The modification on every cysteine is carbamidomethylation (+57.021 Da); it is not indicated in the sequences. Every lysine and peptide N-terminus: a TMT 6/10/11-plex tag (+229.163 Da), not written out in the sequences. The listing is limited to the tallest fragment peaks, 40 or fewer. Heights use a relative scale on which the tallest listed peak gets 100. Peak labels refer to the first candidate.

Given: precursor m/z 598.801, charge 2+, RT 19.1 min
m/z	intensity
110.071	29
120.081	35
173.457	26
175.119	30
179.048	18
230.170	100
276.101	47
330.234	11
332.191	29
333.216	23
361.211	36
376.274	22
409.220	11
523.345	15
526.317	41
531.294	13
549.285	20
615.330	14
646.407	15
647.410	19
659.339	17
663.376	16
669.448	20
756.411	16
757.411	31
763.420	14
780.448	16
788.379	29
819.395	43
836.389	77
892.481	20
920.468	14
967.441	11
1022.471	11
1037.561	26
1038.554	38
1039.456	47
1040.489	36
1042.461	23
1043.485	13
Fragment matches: 120.081 immonium F; 175.119 y1; 230.170 intact tag; 333.216 a1; 361.211 b1; 409.220 y3; 659.339 b4; 788.379 b5; 836.389 y7
Putative IDs:
1. MPSNEFSR (0.95)
Modifications: only the fixed ones
Molecular formula: C48[13C]4H82N13[15N]O16S
From protein: Proliferating cellular nuclear antigen 1 (PCNA, Q9M7Q7)
Species: Arabidopsis thaliana
Neutral mass: 1195.587 Da
Order not shown by the fragments: P2-N4, F6-S7

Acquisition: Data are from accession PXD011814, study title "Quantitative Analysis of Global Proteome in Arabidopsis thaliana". The specimen is from Arabidopsis thaliana. Experimental condition: material: seedling. Proteolysis: trypsin. Instrument: Q Exactive (fragmentation by HCD).